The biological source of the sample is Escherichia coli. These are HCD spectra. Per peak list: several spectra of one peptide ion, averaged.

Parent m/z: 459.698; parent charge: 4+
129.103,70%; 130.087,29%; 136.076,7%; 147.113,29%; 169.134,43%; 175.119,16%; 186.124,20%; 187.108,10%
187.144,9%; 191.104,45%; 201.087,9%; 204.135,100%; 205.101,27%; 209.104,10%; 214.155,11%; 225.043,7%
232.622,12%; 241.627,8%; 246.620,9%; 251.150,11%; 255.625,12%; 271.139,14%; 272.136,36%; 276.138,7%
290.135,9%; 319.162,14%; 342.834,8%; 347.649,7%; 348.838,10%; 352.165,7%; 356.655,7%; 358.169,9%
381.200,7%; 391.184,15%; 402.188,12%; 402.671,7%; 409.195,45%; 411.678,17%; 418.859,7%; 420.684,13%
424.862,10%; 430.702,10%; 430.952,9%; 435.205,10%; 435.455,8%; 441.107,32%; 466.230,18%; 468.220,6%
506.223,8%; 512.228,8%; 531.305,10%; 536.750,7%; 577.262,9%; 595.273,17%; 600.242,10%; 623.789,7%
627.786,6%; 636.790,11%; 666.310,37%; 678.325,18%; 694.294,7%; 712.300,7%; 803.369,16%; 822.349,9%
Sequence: RDHT[Phospho]SDQLHAEFDGK, probability 60%; or RDHTS[Phospho]DQLHAEFDGK, probability 35%
From protein: Lysine--tRNA ligase (lysS, P0A8N3) | Location: 42-56 | Species: Escherichia coli
Assignments, taking the likeliest candidate:
129.103,70% <y1-18>; 130.087,29% <y1-17>; 136.076,7% <?>; 147.113,29% <y1>; 169.134,43% <?>; 175.119,16% <?>; 186.124,20% <y2-18>; 187.108,10% <y2-17>
187.144,9% <?>; 191.104,45% <?>; 201.087,9% <internal-AE>; 204.135,100% <y2>; 205.101,27% <b3^2>; 209.104,10% <internal-HA>; 214.155,11% <?>; 225.043,7% <?>
232.622,12% <?>; 241.627,8% <?>; 246.620,9% <b4-98^2>; 251.150,11% <internal-LH>; 255.625,12% <?>; 271.139,14% <?>; 272.136,36% <b2>; 276.138,7% <?>
290.135,9% <b5-98^2>; 319.162,14% <y3>; 342.834,8% <?>; 347.649,7% <b6-98^2>; 348.838,10% <?>; 352.165,7% <?>; 356.655,7% <?>; 358.169,9% <?>
381.200,7% <a3>; 391.184,15% <b3-18>; 402.188,12% <y7^2>; 402.671,7% <?>; 409.195,45% <b3>; 411.678,17% <b7-98^2>; 418.859,7% <?>; 420.684,13% <?>
424.862,10% <?>; 430.702,10% <?>; 430.952,9% <?>; 435.205,10% <parent-98^4>; 435.455,8% <parent-98^4 M+1>; 441.107,32% <?>; 466.230,18% <y4>; 468.220,6% <b8-98^2>
506.223,8% <?>; 512.228,8% <?>; 531.305,10% <?>; 536.750,7% <b9-98^2>; 577.262,9% <y5-18>; 595.273,17% <y5>; 600.242,10% <?>; 623.789,7% <y11^2>
627.786,6% <?>; 636.790,11% <b11-98^2>; 666.310,37% <y6>; 678.325,18% <?>; 694.294,7% <b6-98>; 712.300,7% <?>; 803.369,16% <y7>; 822.349,9% <b7-98>